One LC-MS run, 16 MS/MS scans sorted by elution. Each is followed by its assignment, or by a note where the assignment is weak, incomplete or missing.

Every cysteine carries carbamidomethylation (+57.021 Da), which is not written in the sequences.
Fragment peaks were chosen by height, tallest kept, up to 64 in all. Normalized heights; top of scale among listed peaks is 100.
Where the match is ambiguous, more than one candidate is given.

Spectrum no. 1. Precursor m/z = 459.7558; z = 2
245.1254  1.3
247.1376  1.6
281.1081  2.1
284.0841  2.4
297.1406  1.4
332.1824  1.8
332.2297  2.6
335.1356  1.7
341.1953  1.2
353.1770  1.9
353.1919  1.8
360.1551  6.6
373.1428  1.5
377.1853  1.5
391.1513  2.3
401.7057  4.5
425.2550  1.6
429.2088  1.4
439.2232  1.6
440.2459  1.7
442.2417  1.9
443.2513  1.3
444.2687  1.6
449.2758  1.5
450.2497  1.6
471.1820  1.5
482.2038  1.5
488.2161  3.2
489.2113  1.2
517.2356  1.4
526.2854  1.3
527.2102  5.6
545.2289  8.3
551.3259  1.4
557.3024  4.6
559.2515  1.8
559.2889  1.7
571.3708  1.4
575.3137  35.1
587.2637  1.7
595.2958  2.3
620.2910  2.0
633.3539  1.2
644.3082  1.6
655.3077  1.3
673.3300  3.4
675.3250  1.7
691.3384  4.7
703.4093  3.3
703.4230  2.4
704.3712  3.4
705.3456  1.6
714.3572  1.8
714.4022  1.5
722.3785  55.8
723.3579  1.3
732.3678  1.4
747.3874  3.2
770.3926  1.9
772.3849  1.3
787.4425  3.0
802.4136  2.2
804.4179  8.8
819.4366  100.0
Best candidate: VPFDQGKK - 0.99
Precursor neutral mass: 917.497 Da
Fragment assignments: 332.2297 -> y3+; 353.1770 -> y6-NH3++; 360.1551 -> int(PFD); 401.7057 -> y7-NH3++; 429.2088 -> int(DQGK); 488.2161 -> int(PFDQ); 557.3024 -> y5-H2O+; 575.3137 -> y5+; 644.3082 -> b6+; 673.3300 -> int(PFDQGK); 704.3712 -> y6-H2O+; 705.3456 -> y6-NH3+; 722.3785 -> y6+; 772.3849 -> b7+; 802.4136 -> y7-NH3+; 819.4366 -> y7+

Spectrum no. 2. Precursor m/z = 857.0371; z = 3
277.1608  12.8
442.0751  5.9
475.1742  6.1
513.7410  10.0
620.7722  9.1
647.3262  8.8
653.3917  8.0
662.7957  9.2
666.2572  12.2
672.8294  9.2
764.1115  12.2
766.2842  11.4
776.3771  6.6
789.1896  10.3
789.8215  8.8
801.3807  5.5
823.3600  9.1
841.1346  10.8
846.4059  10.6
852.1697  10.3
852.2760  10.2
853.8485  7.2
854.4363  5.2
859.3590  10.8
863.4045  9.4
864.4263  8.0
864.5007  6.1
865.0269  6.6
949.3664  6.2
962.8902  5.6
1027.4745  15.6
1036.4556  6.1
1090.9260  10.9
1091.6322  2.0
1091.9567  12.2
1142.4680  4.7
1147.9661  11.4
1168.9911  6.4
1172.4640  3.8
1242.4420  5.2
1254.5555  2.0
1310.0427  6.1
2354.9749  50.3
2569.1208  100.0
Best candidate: TLNDEGTHASDLCEYSEEEITR - 0.90
Organism: Flavobacterium johnsoniae
Precursor neutral mass: 2568.089 Da
Fragment assignments: 513.7410 -> y8++; 647.3262 -> y5+; 776.3771 -> y6+; 853.8485 -> b15++; 863.4045 -> y7+; 1090.9260 -> b19++; 1168.9911 -> y20-H2O++; 1254.5555 -> b12+; 2354.9749 -> y20+

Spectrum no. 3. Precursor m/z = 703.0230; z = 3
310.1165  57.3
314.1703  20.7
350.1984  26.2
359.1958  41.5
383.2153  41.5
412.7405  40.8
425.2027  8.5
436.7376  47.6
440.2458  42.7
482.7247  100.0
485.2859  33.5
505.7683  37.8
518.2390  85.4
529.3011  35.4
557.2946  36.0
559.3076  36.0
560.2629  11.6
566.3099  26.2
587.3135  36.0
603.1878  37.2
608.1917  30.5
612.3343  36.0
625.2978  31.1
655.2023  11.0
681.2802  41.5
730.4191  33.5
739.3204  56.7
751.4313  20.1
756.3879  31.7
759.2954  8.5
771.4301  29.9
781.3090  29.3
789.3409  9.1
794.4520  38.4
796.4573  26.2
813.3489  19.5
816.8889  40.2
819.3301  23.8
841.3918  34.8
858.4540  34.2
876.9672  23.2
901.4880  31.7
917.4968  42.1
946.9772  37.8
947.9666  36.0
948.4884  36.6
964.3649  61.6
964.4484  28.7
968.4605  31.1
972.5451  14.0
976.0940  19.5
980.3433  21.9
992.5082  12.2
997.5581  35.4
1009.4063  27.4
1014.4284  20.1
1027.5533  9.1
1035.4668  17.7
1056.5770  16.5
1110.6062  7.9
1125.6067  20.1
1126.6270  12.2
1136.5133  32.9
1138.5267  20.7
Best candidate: TIEAVKETVTAPQDFAGSDK - 0.90
Organism: Flavobacterium johnsoniae
Precursor neutral mass: 2106.047 Da
Fragment assignments: 314.1703 -> int(IEA); 436.7376 -> b8++; 482.7247 -> y9++; 518.2390 -> y10++; 612.3343 -> b12-NH3++; 739.3204 -> y7+; 771.4301 -> b7+; 946.9772 -> y18++; 964.4484 -> y9+; 1035.4668 -> y10+; 1125.6067 -> b11-H2O+; 1136.5133 -> y11+

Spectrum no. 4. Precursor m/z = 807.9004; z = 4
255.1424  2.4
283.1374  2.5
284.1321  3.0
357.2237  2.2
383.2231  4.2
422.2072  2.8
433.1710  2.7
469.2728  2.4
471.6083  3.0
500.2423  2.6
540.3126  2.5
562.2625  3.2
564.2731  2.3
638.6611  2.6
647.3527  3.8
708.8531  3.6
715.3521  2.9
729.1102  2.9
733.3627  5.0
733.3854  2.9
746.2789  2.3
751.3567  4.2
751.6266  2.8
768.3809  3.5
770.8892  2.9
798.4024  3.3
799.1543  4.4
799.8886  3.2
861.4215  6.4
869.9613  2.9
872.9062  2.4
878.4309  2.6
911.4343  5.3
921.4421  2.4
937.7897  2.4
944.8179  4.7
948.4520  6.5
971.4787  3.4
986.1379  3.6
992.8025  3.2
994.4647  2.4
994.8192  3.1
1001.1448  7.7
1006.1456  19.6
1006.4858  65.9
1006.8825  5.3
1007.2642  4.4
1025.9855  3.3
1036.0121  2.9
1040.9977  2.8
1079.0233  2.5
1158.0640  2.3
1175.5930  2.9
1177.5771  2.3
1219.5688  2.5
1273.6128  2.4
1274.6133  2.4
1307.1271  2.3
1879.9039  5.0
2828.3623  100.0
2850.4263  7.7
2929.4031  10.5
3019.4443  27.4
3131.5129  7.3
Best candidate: VISTPGQLTDHYNPSDKTVNLSEAVYSHR - 0.90
Organism: Flavobacterium johnsoniae
Precursor neutral mass: 3227.572 Da
Fragment assignments: 283.1374 -> int(PGQ); 383.2231 -> b4-H2O+; 422.2072 -> y7-H2O++; 715.3521 -> y6-NH3+; 861.4215 -> y7+; 948.4520 -> y8+; 1006.1456 -> y27+++; 1006.4858 -> y27+++ iso1; 1175.5930 -> y10+; 1273.6128 -> y22++; 2828.3623 -> y25+; 2929.4031 -> y26+

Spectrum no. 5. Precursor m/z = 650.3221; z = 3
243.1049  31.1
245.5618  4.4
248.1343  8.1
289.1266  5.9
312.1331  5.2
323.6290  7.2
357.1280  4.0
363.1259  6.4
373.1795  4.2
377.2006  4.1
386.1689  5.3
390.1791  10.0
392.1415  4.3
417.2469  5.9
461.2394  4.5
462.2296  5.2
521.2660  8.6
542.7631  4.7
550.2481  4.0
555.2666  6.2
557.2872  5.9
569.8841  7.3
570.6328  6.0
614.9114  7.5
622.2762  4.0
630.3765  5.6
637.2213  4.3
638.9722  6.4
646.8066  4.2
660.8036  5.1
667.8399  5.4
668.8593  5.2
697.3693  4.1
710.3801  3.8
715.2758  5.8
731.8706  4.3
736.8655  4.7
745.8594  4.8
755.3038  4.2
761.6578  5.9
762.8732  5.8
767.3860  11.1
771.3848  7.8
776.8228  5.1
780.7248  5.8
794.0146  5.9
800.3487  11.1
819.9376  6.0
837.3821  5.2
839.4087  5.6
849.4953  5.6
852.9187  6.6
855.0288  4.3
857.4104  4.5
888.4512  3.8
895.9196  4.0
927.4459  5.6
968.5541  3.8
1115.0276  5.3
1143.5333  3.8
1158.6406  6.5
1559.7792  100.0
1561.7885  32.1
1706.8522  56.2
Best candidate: NQFPQFNENVRDELAK - 0.90
Organism: Flavobacterium johnsoniae
Precursor neutral mass: 1947.944 Da
Fragment assignments: 243.1049 -> b2+; 390.1791 -> b3+; 557.2872 -> y5-H2O+; 667.8399 -> y11++; 731.8706 -> y12++; 771.3848 -> y13-H2O++; 857.4104 -> b14-H2O++; 1559.7792 -> y13+; 1706.8522 -> y14+

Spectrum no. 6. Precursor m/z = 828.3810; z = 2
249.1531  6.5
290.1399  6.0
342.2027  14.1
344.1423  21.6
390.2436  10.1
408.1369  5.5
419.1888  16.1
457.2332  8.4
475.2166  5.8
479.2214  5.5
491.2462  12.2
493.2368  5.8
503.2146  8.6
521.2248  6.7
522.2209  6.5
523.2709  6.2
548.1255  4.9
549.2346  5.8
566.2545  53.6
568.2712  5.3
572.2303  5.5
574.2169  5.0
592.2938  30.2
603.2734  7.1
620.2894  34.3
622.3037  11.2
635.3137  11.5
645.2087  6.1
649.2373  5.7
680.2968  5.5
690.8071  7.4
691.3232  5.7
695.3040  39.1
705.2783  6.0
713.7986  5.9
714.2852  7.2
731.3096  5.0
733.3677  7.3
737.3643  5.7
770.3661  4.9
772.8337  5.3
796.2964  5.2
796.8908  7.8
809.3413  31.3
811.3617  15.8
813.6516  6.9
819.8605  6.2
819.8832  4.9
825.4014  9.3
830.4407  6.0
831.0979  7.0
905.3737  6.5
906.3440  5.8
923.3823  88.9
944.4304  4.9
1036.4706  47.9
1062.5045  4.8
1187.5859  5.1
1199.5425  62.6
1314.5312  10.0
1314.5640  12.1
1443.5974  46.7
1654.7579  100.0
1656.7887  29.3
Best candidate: IVEDYLNNEFEDR - 0.99
Precursor neutral mass: 1654.747 Da
Fragment assignments: 342.2027 -> b3+; 419.1888 -> y3+; 457.2332 -> b4+; 521.2248 -> int(EDYL); 549.2346 -> y4-NH3+; 566.2545 -> y4+; 592.2938 -> a5+; 620.2894 -> b5+; 695.3040 -> y5+; 713.7986 -> y11-NH3++; 733.3677 -> b6+; 809.3413 -> y6+; 819.8605 -> precursor-NH3++; 905.3737 -> y7-H2O+; 906.3440 -> y7-NH3+; 923.3823 -> y7+; 944.4304 -> b8-NH3+; 1036.4706 -> y8+; 1199.5425 -> y9+; 1314.5640 -> y10+; 1443.5974 -> y11+

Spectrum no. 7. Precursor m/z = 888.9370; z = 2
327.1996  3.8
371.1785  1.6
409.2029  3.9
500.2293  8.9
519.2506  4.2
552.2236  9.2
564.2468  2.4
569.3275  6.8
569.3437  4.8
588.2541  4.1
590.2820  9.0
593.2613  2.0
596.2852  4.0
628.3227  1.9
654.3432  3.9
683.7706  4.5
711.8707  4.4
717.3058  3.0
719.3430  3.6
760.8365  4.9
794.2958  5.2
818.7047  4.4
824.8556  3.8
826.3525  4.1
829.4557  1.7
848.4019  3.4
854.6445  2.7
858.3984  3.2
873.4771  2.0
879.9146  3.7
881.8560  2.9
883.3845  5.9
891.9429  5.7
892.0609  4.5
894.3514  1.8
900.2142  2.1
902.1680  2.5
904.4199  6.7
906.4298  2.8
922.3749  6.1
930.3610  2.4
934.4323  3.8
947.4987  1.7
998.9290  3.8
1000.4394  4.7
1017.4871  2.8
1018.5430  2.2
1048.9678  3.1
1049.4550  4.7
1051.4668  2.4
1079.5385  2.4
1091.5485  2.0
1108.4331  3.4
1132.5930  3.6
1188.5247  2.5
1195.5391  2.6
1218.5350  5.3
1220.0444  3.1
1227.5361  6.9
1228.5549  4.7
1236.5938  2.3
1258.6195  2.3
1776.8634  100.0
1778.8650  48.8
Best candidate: HNFTFLLGQEAQESR - 0.90
Organism: Flavobacterium johnsoniae
Precursor neutral mass: 1775.859 Da
Fragment assignments: 371.1785 -> a3+; 500.2293 -> b4+; 519.2506 -> y4+; 590.2820 -> y5+; 719.3430 -> y6+; 873.4771 -> b7+; 879.9146 -> precursor-H2O++; 904.4199 -> y8+; 1017.4871 -> y9+; 1258.6195 -> b11+; 1776.8634 -> precursor+

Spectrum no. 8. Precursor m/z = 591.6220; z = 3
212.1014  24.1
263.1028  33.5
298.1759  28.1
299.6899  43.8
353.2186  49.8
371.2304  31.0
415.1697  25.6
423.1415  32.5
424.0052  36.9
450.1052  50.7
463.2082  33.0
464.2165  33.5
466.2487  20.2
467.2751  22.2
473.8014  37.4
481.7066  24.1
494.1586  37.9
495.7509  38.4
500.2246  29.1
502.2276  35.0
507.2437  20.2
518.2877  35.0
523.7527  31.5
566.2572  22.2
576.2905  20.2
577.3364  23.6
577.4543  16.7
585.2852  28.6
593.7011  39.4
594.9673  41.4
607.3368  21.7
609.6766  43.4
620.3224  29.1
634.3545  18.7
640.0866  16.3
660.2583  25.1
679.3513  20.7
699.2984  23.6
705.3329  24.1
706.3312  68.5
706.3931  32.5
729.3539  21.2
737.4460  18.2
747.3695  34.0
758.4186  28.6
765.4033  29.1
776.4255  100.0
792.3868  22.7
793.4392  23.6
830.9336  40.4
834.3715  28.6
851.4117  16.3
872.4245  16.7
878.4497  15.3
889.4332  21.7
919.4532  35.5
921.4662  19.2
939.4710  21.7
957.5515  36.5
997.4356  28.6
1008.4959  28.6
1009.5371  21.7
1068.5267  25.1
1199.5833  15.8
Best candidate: EKIYEIYEEICGAR - 0.90
Organism: Flavobacterium johnsoniae
Precursor neutral mass: 1771.844 Da
Fragment assignments: 353.2186 -> b3-H2O+; 371.2304 -> b3+; 463.2082 -> y4+; 576.2905 -> y5+; 705.3329 -> y6+; 758.4186 -> b6-H2O+; 776.4255 -> b6+; 834.3715 -> y7+; 921.4662 -> b7-H2O+; 939.4710 -> b7+; 997.4356 -> y8+; 1068.5267 -> b8+

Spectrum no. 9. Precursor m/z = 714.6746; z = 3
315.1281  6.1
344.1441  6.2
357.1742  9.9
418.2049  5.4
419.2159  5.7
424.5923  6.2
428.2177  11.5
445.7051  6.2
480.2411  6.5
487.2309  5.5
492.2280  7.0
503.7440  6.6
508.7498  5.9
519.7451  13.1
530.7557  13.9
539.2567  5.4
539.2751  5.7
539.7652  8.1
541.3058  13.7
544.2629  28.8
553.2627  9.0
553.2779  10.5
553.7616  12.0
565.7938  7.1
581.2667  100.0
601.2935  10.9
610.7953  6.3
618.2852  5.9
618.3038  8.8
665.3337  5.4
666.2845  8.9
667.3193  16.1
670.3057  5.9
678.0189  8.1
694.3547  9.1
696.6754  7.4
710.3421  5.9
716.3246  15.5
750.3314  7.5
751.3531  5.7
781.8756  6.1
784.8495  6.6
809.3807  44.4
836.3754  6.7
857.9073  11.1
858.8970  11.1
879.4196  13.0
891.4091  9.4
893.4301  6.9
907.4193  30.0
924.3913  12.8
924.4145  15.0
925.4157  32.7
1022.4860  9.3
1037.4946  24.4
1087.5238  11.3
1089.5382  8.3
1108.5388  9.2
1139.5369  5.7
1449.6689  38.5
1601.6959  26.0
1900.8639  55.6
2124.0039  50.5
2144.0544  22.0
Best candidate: AGLDALDHNPTLDDIYNER - 0.99
Organism: Flavobacterium johnsoniae
Precursor neutral mass: 2141.002 Da
Fragment assignments: 344.1441 -> int(LDD); 357.1742 -> b4+; 418.2049 -> y3+; 428.2177 -> b5+; 445.7051 -> b9-NH3++; 541.3058 -> b6+; 544.2629 -> b11-H2O++; 553.2627 -> b11++; 553.7616 -> b11++ iso1; 581.2667 -> y4+; 601.2935 -> b12-NH3++; 618.3038 -> y10++; 667.3193 -> b13++; 694.3547 -> y5+; 716.3246 -> b14-NH3++; 809.3807 -> y6+; 857.9073 -> y14++; 893.4301 -> y15++; 907.4193 -> b9+; 924.4145 -> y7+; 1037.4946 -> y8+; 1087.5238 -> b11-H2O+; 1601.6959 -> y13+; 1900.8639 -> y16+

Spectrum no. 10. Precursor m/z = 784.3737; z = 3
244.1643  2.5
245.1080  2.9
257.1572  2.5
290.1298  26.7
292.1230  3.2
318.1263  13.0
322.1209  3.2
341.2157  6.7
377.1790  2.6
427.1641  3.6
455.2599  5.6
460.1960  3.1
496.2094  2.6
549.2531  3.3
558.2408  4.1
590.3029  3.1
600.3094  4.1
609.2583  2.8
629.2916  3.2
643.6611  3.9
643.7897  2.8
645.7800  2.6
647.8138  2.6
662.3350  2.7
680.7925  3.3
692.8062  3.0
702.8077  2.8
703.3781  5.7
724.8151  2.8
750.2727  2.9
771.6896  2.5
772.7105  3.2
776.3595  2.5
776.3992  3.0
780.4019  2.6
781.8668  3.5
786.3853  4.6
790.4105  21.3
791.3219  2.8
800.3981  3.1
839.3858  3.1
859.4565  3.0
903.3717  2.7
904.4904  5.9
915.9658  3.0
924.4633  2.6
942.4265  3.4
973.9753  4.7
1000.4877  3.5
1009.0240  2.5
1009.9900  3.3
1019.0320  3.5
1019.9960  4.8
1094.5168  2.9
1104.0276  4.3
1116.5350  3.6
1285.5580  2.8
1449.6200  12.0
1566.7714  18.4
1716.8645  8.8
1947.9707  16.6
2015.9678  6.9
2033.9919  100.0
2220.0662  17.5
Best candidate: MWSTETGHIQNYISFTNPPK - 0.99
Precursor neutral mass: 2350.099 Da
Fragment assignments: 244.1643 -> y2+; 290.1298 -> a2+; 318.1263 -> b2+; 341.2157 -> y3+; 455.2599 -> y4+; 703.3781 -> y6+; 724.8151 -> b12++; 790.4105 -> y7+; 973.9753 -> y17++; 1285.5580 -> b11+; 1716.8645 -> y15+; 2015.9678 -> y18-H2O+; 2033.9919 -> y18+; 2220.0662 -> y19+

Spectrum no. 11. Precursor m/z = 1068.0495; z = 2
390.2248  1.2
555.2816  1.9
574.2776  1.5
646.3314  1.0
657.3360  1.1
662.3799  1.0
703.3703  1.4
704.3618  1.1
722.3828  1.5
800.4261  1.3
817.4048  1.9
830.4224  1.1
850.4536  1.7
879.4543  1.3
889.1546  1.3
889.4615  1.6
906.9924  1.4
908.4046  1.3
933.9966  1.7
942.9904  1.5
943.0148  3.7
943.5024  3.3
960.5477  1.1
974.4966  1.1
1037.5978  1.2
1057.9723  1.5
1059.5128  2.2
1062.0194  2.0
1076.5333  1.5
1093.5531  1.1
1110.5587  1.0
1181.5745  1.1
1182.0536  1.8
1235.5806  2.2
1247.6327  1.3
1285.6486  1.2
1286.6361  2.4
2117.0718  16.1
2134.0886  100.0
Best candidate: QFINSFLPYHPTDSVEIK - 0.60
Precursor neutral mass: 2134.084 Da
Fragment assignments: 850.4536 -> b7+; 1059.5128 -> precursor-NH3++; 1093.5531 -> b9-NH3+; 1110.5587 -> b9+; 1247.6327 -> b10+; 1285.6486 -> y11+

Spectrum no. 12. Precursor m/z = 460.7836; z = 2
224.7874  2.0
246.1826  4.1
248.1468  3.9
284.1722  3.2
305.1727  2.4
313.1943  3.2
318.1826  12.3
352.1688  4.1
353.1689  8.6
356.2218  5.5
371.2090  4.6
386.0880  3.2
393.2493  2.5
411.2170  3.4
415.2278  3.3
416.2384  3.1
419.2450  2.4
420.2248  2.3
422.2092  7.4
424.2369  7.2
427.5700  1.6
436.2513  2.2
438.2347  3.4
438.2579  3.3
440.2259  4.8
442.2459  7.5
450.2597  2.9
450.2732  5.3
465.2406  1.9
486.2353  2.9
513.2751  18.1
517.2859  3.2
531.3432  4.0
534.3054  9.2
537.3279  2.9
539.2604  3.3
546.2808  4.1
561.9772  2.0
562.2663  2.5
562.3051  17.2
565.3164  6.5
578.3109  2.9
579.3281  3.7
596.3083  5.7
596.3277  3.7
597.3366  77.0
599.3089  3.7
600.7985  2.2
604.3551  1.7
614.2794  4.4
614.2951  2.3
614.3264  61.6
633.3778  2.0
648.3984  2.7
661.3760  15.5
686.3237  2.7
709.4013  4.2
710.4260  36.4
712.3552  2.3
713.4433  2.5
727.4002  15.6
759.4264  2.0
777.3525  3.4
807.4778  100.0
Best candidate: IPIFGFVK - 0.99
Organism: Flavobacterium johnsoniae
Precursor neutral mass: 919.553 Da
Fragment assignments: 246.1826 -> y2+; 318.1826 -> int(IFG); 352.1688 -> int(FGF); 393.2493 -> y3+; 450.2732 -> y4+; 562.3051 -> int(PIFGF); 597.3366 -> y5+; 661.3760 -> int(PIFGFV); 710.4260 -> y6+; 807.4778 -> y7+

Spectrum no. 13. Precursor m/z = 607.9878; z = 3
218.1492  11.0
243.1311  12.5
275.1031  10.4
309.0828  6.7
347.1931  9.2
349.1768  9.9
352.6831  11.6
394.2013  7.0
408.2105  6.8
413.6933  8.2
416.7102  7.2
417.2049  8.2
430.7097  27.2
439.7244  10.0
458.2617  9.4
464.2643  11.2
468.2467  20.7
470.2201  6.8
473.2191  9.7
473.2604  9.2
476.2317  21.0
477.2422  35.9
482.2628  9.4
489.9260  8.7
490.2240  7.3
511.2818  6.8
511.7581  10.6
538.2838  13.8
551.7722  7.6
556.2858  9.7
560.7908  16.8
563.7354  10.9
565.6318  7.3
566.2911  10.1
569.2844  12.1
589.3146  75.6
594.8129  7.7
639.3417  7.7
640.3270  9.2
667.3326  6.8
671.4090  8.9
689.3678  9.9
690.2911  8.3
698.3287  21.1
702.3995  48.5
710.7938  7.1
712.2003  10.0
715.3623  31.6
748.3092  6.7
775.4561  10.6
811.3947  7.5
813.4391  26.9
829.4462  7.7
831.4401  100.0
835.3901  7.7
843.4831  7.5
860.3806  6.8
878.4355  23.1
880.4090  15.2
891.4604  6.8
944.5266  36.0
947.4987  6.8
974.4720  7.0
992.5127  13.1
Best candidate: QKDLTEYLELLEEAK - 0.99
Organism: Flavobacterium johnsoniae
Precursor neutral mass: 1820.942 Da
Fragment assignments: 218.1492 -> y2+; 243.1311 -> int(LE); 347.1931 -> y3+; 349.1768 -> b6-H2O++; 430.7097 -> b7-H2O++; 439.7244 -> b7++; 458.2617 -> int(KDLT); 464.2643 -> y8-NH3++; 468.2467 -> b4-NH3+; 476.2317 -> y4+; 551.7722 -> b9-H2O++; 560.7908 -> b9++; 569.2844 -> b5-NH3+; 589.3146 -> y5+; 698.3287 -> b6-NH3+; 702.3995 -> y6+; 715.3623 -> b6+; 813.4391 -> y7-H2O+; 831.4401 -> y7+; 878.4355 -> b7+; 944.5266 -> y8+; 974.4720 -> b8-NH3+

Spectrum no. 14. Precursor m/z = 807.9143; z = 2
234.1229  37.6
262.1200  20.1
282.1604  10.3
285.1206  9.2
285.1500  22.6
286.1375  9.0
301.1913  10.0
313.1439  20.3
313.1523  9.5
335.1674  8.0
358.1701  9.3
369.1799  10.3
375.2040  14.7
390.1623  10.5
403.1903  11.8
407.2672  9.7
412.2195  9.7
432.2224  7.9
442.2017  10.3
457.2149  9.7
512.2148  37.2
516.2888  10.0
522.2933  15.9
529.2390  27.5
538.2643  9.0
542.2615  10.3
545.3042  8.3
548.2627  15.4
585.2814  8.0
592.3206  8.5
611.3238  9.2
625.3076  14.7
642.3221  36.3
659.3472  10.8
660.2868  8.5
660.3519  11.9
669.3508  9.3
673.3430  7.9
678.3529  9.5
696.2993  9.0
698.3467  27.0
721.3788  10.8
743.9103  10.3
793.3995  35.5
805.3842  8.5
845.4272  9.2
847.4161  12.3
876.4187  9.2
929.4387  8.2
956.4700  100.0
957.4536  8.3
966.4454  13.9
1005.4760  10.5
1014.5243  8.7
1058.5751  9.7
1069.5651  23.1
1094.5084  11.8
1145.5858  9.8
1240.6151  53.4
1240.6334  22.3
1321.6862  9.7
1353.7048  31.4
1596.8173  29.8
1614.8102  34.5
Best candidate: NFLGNIYAEADIFK - 0.99
Organism: Flavobacterium johnsoniae
Precursor neutral mass: 1613.814 Da
Fragment assignments: 234.1229 -> a2+; 262.1200 -> b2+; 358.1701 -> b3-NH3+; 375.2040 -> b3+; 407.2672 -> y3+; 432.2224 -> b4+; 522.2933 -> y4+; 529.2390 -> b5-NH3+; 642.3221 -> b6-NH3+; 659.3472 -> b6+; 793.3995 -> y7+; 805.3842 -> b7-NH3+; 876.4187 -> b8-NH3+; 956.4700 -> y8+; 1005.4760 -> b9-NH3+; 1069.5651 -> y9+; 1240.6151 -> y11+; 1353.7048 -> y12+; 1614.8102 -> precursor+

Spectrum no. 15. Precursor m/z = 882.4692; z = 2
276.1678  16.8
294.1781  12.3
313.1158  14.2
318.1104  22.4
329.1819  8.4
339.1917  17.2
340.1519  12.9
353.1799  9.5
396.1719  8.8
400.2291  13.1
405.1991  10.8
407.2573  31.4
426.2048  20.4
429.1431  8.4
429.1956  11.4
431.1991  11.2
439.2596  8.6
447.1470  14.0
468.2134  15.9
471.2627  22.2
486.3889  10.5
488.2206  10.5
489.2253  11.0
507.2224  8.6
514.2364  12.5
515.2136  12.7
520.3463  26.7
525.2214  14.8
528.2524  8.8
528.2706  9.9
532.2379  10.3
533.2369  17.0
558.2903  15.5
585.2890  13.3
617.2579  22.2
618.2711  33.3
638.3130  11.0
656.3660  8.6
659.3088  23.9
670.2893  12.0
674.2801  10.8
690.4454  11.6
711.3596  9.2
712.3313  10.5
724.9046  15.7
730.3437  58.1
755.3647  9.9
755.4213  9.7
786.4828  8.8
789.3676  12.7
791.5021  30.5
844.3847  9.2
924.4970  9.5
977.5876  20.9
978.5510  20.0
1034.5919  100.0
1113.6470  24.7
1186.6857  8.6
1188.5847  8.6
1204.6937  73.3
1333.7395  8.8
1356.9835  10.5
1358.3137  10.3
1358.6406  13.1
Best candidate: AMDIEGLGGETVALLFK - 0.99
Organism: Flavobacterium johnsoniae
Precursor neutral mass: 1762.924 Da
Fragment assignments: 276.1678 -> y2-H2O+; 294.1781 -> y2+; 318.1104 -> b3+; 407.2573 -> y3+; 431.1991 -> b4+; 520.3463 -> y4+; 617.2579 -> b6+; 690.4454 -> y6+; 712.3313 -> b7-H2O+; 730.3437 -> b7+; 791.5021 -> y7+; 844.3847 -> b9+; 1034.5919 -> y10+; 1186.6857 -> y12-H2O+; 1204.6937 -> y12+; 1333.7395 -> y13+

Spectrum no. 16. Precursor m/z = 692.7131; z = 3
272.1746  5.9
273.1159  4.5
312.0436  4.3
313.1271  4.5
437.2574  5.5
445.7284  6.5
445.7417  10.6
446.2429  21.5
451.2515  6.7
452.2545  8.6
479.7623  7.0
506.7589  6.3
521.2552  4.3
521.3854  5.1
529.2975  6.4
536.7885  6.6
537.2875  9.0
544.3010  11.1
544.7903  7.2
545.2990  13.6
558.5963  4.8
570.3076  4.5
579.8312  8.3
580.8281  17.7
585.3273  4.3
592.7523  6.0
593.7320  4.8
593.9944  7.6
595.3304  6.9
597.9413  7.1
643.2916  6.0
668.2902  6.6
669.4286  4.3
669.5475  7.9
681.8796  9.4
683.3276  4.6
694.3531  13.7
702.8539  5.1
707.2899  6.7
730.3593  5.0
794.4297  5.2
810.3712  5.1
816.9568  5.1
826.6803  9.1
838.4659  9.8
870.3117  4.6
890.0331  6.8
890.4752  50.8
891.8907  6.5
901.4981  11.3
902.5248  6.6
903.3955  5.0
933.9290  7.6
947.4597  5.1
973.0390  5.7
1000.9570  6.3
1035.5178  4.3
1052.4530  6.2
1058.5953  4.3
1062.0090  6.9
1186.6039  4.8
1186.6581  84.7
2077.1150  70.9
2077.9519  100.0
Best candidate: WLTHLLHWVPVESGVFR - 0.90
Precursor neutral mass: 2075.117 Da
Fragment assignments: 272.1746 -> a2+; 445.7417 -> y8++; 451.2515 -> b7++; 544.3010 -> b8++; 694.3531 -> y6+; 838.4659 -> y14++; 890.4752 -> y8+; 901.4981 -> b7+; 1186.6581 -> b9+

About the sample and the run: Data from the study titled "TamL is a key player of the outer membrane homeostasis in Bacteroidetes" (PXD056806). Organism: Flavobacterium johnsoniae. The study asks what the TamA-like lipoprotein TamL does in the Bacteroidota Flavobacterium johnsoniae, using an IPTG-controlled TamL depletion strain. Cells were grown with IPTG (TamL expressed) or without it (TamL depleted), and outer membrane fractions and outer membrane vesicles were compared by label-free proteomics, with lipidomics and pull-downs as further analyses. The protease here was trypsin. The mass spectrometer was timsTOF Pro.